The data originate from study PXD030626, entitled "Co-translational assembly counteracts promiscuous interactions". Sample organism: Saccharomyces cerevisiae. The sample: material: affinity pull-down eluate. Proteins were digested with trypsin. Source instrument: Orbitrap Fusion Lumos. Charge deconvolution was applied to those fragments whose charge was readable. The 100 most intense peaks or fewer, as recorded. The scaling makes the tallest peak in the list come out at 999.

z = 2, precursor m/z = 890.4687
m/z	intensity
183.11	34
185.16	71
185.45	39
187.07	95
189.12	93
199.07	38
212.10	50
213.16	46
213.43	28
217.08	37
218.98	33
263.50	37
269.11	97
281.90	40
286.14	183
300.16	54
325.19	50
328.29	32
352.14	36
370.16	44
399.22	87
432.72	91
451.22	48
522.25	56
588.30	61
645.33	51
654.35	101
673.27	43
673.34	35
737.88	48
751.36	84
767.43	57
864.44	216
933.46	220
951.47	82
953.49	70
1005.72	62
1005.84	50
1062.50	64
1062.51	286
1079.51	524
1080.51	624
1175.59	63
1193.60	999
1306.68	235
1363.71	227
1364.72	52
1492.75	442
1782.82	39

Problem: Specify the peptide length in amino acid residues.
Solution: Number of residues: 17.

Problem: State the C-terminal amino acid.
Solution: Glycine (G).

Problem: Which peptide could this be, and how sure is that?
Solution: MHTVAPNLSELIGEVIG
Confidence: 0.99
Not ruled out: nothing close

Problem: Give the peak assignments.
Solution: 185.16 (int. VI-CO), 187.07 (int. GE), 189.12 (y2), 199.07 (int. SE-H2O), 212.10 (int. PN), 213.16 (int. VI), 217.08 (int. SE), 269.11 (b2), 286.14 (int. GEV), 300.16 (int. IGE), 325.19 (int. PNL), 352.14 (b3-H2O), 370.16 (b3), 399.22 (y4-H2O), 432.72 (b8(2+)), 451.22 (b4-H2O), 522.25 (b5-H2O), 588.30 (b11-H2O(2+)), 645.33 (b12-NH3(2+)), 654.35 (int. PNLSEL), 737.88 (b14-H2O(2+)), 751.36 (b7), 864.44 (b8), 933.46 (b9-H2O), 951.47 (b9), 1062.51 (b10-H2O), 1080.51 (b10), 1175.59 (b11-H2O), 1193.60 (b11), 1306.68 (b12), 1363.71 (b13), 1364.72 (b13+i), 1492.75 (b14)

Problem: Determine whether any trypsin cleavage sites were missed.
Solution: No missed sites.

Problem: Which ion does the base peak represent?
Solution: m/z 1193.60 = b11; the first 11 residues (MHTVAPNLSEL), charge 1+.

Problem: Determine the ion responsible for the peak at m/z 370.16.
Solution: Assignment for m/z 370.16: b3, i.e. the first 3 residues (MHT), charge 1+.

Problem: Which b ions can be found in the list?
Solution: b2, b3, b7, b8, b9, b10, b11, b12, b13 and b14.